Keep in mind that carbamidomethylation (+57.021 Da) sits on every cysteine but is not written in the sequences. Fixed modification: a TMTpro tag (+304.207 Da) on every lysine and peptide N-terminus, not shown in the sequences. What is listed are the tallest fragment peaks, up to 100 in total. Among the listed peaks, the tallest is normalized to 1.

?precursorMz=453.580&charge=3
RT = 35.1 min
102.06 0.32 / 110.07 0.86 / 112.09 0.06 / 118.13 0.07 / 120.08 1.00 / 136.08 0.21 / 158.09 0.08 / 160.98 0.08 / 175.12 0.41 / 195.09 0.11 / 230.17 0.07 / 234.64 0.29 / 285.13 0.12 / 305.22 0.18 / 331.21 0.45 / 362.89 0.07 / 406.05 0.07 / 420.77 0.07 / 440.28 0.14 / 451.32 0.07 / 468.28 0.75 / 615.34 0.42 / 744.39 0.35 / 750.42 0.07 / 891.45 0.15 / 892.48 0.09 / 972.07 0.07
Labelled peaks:
  102.06 immonium E
  110.07 immonium H
  120.08 immonium F
  136.08 immonium Y
  158.09 y1-NH3+
  175.12 y1+
  195.09 internal HG
  234.64 y4++
  285.13 internal FH
  331.21 y3+
  440.28 a1+
  468.28 b1+
  615.34 b2+
  744.39 b3+
  891.45 b4+
Candidate sequences:
1. YFEFHGVR (prob. 99%)
Modified residues: only the fixed ones
Monoisotopic mass: 1357.7104 Da
Cleavages seen: 6 of 7
From protein: Sulfotransferase 4A1 (Sult4a1, P63046)
Position in protein: 19-26
Measured neutral mass: 1357.718 Da
Stretches of unproven order: G6-V7

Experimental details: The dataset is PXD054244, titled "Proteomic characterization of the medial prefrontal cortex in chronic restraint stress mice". This one is from Mus musculus. Sample conditions: material: medial prefrontal cortex. Proteins were proteolysed with trypsin. The data come from Orbitrap Fusion Lumos.